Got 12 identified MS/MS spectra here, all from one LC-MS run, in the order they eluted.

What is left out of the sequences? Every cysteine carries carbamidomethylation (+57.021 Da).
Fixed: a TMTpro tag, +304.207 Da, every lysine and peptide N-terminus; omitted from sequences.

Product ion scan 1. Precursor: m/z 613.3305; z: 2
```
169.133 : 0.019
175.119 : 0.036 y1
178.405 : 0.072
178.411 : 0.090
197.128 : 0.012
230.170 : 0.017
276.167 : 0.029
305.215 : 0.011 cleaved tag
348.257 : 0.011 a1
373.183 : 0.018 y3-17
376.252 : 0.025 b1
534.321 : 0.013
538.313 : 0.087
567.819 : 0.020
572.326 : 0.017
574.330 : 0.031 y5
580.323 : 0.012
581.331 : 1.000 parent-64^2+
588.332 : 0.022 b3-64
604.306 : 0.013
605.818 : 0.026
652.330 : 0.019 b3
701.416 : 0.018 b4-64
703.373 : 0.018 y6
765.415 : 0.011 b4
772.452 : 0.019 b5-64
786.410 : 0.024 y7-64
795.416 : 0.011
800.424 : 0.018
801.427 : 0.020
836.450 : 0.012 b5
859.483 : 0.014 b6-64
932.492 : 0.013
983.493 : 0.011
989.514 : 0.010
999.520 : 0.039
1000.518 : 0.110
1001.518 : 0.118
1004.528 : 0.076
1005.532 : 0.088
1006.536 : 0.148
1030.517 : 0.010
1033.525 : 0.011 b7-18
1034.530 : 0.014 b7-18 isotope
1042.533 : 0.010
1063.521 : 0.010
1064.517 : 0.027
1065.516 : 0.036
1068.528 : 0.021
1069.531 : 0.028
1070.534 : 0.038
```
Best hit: AM[+15.9949]EIASQR
How sure: 90%
PTMs: oxidation on M2; Protein's organism: Homo sapiens; Residues the ladder does not order: S6-Q7

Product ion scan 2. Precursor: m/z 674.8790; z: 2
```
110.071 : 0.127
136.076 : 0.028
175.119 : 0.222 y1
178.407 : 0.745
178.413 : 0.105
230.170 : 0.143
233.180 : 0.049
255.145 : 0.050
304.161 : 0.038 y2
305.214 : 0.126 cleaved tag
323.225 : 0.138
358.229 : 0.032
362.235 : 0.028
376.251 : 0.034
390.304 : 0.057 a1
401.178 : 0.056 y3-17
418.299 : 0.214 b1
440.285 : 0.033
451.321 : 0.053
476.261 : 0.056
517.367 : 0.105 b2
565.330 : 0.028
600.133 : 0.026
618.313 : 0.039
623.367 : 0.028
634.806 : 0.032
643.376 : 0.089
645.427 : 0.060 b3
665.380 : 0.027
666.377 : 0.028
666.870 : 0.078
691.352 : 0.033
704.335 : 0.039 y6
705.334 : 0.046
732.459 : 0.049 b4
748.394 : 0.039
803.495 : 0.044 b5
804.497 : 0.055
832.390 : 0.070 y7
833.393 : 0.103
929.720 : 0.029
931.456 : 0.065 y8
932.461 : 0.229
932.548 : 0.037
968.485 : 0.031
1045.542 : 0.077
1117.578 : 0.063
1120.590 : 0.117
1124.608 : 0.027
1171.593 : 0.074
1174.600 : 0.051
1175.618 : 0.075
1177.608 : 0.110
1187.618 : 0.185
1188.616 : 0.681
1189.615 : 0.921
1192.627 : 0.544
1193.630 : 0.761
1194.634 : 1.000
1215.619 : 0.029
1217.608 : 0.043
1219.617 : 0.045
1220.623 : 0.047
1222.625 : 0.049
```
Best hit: LVQSAQNER
How sure: 90%
PTMs: only the fixed ones; Protein's organism: Homo sapiens; Residues the ladder does not order: Q6-N7

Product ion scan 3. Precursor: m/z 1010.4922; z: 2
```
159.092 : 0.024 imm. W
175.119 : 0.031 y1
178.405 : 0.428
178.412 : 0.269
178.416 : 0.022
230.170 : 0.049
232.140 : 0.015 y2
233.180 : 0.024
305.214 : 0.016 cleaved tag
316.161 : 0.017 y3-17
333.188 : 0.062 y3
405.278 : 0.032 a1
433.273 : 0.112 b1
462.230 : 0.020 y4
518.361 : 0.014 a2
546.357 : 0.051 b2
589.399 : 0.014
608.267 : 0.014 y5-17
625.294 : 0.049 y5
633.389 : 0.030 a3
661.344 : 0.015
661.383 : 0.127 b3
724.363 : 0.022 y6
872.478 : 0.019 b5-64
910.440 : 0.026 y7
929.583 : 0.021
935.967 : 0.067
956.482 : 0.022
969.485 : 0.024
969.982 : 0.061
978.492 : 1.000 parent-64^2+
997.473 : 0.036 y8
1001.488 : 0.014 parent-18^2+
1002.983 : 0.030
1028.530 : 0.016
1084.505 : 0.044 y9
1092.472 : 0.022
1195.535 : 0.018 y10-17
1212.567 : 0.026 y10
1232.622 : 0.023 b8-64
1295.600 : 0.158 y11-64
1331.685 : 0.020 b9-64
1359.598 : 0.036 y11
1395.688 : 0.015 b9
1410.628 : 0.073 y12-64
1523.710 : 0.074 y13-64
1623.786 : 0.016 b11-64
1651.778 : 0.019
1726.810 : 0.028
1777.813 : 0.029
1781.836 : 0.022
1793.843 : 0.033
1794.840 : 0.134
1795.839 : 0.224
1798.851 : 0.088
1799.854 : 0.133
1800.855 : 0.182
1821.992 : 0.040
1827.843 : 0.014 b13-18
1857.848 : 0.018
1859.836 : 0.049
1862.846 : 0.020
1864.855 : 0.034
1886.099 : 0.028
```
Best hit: QLDM[+15.9949]QSSWVYETGR
How sure: 99%
PTMs: oxidation on M4; Protein's organism: Homo sapiens; Residues the ladder does not order: none

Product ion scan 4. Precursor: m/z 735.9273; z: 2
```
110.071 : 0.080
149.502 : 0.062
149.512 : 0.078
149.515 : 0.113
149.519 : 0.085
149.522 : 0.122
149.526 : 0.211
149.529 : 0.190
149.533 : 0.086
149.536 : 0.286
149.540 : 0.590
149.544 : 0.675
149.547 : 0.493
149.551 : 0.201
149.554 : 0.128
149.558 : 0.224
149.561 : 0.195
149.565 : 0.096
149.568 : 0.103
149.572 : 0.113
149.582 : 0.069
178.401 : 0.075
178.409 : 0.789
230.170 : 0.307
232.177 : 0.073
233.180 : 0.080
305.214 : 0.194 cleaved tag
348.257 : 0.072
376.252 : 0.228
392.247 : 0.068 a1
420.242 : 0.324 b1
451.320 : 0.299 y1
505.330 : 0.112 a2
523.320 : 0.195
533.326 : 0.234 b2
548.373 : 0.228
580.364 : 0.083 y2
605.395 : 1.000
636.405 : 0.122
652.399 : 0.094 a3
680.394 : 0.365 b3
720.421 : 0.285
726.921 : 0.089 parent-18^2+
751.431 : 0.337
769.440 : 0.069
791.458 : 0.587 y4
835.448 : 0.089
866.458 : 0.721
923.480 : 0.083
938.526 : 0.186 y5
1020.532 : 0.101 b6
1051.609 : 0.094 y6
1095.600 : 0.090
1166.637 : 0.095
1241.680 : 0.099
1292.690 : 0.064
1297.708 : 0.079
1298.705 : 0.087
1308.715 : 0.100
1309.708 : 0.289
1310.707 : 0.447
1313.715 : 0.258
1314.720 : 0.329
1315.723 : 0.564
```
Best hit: DIFPNEK
How sure: 95%
PTMs: only the fixed ones; Protein's organism: Homo sapiens; Residues the ladder does not order: P4-N5

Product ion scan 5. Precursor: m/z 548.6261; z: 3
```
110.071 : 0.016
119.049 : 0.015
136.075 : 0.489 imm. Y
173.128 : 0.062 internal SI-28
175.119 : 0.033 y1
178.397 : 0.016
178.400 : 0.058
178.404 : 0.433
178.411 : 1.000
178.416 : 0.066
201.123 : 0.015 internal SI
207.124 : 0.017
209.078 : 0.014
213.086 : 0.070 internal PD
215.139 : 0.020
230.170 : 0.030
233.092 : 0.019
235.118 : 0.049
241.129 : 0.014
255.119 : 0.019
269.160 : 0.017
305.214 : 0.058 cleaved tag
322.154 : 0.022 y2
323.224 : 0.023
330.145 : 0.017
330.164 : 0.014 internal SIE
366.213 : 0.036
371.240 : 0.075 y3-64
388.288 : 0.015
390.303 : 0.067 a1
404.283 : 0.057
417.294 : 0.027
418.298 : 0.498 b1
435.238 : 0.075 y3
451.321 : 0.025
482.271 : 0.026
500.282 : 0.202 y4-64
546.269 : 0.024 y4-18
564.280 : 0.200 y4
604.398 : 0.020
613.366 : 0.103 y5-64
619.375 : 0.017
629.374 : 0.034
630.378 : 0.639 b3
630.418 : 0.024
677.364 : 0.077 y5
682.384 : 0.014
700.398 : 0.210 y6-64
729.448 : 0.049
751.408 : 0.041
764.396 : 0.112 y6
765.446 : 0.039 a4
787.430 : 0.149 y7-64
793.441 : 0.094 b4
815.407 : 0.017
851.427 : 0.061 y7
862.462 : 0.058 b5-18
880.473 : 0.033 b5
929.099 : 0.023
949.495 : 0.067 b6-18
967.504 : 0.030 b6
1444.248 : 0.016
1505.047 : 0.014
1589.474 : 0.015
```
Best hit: LPDYSSIEIM[+15.9949]R
How sure: 99%
PTMs: oxidation on M10; Protein's organism: Homo sapiens; Residues the ladder does not order: P2-D3

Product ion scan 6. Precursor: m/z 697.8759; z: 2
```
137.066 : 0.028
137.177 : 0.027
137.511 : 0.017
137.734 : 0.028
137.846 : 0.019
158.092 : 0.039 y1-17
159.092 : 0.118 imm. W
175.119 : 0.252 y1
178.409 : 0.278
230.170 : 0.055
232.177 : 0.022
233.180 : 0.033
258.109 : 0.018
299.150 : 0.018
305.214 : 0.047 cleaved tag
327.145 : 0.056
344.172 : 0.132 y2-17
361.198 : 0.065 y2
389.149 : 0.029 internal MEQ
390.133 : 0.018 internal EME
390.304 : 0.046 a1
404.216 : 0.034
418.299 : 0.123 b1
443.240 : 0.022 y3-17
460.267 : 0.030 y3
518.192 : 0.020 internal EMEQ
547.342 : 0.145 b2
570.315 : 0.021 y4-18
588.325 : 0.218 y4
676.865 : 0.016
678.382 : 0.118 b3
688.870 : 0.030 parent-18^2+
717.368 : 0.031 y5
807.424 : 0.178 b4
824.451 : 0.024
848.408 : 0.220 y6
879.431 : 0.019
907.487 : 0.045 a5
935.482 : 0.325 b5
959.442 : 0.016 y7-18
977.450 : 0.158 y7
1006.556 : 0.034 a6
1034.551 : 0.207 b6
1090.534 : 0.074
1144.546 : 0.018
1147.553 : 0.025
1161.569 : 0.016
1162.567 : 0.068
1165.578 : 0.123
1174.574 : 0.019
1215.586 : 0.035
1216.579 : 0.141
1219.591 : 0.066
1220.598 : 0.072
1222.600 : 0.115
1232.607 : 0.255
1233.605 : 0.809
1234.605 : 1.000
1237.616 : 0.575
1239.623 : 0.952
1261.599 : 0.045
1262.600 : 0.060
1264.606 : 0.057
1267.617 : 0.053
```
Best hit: LEMEQVWR
How sure: 99%
PTMs: only the fixed ones; Protein's organism: Homo sapiens; Residues the ladder does not order: none

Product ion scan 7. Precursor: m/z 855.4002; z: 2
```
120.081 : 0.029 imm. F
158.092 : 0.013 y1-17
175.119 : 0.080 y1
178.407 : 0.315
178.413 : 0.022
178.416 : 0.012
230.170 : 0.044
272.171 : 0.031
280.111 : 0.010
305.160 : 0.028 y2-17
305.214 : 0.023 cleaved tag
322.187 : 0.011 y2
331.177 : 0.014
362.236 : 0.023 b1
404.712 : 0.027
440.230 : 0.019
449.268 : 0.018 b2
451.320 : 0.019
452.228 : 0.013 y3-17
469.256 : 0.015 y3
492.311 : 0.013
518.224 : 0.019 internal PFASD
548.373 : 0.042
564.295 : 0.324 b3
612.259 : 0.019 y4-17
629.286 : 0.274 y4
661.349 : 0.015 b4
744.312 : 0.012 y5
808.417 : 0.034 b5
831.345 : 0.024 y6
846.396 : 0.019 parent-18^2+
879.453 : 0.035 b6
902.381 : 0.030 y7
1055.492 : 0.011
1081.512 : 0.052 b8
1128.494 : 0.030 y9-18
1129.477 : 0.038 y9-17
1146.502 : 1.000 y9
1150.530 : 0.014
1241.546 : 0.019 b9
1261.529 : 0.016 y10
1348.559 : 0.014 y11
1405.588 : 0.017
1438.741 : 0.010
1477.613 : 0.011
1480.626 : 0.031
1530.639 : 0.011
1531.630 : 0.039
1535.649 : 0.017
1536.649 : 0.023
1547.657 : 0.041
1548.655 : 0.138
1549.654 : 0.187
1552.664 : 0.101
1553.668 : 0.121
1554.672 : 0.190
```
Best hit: GSDPFASDCFFR
How sure: 99%
PTMs: only the fixed ones; Protein's organism: Homo sapiens; Residues the ladder does not order: none

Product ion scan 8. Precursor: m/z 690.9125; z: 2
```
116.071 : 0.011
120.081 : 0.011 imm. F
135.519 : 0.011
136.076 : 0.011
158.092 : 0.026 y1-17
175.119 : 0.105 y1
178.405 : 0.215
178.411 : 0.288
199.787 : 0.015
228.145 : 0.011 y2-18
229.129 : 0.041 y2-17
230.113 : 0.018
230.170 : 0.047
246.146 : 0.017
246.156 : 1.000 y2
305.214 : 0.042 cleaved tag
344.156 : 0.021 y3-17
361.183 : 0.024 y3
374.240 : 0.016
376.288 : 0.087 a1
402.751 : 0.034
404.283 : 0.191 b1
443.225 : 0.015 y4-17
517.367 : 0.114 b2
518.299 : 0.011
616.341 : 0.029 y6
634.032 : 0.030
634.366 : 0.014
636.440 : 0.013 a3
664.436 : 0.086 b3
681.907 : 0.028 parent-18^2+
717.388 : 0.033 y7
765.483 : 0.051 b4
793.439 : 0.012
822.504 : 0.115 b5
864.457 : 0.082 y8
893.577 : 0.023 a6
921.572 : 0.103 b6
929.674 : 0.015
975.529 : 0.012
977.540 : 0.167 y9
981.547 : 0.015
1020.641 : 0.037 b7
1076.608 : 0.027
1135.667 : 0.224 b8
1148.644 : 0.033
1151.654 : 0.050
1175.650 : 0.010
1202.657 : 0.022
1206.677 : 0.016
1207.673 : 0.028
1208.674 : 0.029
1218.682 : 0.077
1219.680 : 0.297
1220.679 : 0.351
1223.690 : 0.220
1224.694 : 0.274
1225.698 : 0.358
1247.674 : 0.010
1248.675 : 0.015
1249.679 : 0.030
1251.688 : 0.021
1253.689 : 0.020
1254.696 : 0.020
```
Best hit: VLFTGVVDAR
How sure: 99%
PTMs: only the fixed ones; Protein's organism: Homo sapiens; Residues the ladder does not order: none

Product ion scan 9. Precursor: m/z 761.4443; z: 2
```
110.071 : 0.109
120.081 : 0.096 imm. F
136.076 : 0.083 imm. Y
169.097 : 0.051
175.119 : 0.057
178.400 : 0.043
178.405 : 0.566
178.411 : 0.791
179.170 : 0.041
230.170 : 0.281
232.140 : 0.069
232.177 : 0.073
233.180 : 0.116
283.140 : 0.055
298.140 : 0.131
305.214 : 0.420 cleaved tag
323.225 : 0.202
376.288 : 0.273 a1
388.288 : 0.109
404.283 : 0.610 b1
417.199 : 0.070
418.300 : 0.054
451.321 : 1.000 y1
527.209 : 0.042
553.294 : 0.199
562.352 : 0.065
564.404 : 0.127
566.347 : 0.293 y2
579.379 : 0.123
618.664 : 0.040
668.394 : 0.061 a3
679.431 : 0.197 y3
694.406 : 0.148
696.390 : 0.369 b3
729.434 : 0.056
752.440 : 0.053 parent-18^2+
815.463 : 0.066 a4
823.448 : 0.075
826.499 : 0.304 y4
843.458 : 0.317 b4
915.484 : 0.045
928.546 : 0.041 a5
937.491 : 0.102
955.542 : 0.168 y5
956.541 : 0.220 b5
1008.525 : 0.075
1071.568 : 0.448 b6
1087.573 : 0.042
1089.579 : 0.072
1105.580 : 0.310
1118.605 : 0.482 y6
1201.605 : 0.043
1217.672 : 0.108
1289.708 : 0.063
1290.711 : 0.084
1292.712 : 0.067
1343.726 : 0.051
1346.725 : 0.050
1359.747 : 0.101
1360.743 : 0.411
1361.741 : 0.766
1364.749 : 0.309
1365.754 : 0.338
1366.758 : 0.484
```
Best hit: VYEFLDK
How sure: 99%
PTMs: only the fixed ones; Protein's organism: Homo sapiens; Residues the ladder does not order: none

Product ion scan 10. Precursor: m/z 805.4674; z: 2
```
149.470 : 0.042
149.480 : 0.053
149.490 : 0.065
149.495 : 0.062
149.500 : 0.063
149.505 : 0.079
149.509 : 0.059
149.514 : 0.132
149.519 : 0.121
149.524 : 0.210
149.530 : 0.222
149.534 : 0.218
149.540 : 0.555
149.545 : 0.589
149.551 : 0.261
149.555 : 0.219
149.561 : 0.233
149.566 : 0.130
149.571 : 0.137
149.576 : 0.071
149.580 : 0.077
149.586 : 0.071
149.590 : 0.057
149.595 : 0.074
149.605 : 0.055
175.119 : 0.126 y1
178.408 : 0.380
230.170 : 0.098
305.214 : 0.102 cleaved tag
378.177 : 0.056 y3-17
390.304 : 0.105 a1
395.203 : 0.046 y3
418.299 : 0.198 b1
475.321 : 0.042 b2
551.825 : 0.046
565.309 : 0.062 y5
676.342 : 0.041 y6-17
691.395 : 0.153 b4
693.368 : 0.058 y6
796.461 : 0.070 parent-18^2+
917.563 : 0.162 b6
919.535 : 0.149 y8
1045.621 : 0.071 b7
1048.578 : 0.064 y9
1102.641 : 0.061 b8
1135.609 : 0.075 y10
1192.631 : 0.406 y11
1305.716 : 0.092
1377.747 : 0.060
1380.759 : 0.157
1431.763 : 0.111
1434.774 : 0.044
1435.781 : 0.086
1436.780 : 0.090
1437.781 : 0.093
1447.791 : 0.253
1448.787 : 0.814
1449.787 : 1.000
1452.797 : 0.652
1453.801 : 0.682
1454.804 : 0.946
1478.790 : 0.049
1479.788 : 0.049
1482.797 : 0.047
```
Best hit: LGSELIQGLGYR
How sure: 99%
PTMs: only the fixed ones; Protein's organism: Homo sapiens; Residues the ladder does not order: G10-Y11

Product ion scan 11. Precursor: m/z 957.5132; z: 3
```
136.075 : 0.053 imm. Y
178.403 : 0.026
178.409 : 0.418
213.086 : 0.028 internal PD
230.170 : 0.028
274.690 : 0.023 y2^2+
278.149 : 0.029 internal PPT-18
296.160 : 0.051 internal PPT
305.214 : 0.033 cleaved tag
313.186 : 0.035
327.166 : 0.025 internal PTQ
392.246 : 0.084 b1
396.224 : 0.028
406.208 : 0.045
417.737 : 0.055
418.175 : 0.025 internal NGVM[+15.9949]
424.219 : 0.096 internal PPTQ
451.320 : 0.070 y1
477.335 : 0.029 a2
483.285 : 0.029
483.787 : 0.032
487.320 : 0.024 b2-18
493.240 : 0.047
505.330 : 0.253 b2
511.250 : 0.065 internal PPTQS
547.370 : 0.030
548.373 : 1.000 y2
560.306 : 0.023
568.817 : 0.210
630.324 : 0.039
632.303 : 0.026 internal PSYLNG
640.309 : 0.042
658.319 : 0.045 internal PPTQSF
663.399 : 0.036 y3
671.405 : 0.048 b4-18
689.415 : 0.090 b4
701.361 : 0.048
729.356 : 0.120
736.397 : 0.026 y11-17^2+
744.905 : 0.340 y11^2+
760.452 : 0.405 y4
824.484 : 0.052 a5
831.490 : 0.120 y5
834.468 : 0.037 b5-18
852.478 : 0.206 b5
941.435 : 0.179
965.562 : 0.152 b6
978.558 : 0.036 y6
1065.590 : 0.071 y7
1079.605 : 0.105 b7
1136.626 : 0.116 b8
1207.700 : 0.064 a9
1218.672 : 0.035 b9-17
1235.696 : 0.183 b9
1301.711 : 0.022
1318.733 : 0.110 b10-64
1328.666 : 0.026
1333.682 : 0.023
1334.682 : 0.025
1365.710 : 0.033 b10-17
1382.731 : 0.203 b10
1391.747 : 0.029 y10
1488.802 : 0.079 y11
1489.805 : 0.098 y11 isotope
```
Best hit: SLPSYLNGVM[+15.9949]PPTQSFAPDPK
How sure: 99%
PTMs: oxidation on M10; Protein's organism: Homo sapiens; Residues the ladder does not order: P3-S4, P12-Q14

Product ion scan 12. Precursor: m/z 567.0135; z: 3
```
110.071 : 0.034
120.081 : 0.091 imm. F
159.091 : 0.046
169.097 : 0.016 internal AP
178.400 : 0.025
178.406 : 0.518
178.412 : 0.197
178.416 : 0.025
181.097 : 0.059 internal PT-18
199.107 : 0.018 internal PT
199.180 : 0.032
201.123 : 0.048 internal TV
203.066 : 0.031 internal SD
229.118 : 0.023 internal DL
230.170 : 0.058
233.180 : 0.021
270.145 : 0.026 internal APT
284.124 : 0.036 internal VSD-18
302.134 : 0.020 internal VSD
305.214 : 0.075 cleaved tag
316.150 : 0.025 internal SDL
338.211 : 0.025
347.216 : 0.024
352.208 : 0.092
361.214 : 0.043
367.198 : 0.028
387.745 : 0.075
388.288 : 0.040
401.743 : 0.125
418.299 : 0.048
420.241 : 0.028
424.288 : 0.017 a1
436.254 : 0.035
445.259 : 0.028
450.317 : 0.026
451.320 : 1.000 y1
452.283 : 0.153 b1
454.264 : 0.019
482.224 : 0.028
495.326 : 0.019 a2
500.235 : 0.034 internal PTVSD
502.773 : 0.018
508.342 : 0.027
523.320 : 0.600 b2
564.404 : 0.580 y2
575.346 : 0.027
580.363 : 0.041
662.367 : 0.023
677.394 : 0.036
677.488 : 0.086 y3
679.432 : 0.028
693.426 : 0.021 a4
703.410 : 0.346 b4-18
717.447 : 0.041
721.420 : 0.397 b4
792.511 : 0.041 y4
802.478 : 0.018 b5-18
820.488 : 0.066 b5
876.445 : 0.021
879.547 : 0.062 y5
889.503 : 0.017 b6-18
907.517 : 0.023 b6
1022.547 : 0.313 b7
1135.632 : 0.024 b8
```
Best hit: FAPTVSDLLK
How sure: 99%
PTMs: only the fixed ones; Residues the ladder does not order: P3-T4

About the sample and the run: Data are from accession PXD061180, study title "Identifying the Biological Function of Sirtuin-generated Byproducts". Species: Homo sapiens. Experimental condition: strain: HCT116; material: cell lysate; extract: soluble fraction after 48-58 °C heat gradient; multiplexed treatments: water control, O-acetyl-ADP-ribose, ADP-ribose, nicotinamide, NAD, AMP (1 mM each). Protease for the digest: trypsin. Setup: Orbitrap Fusion Lumos, HCD.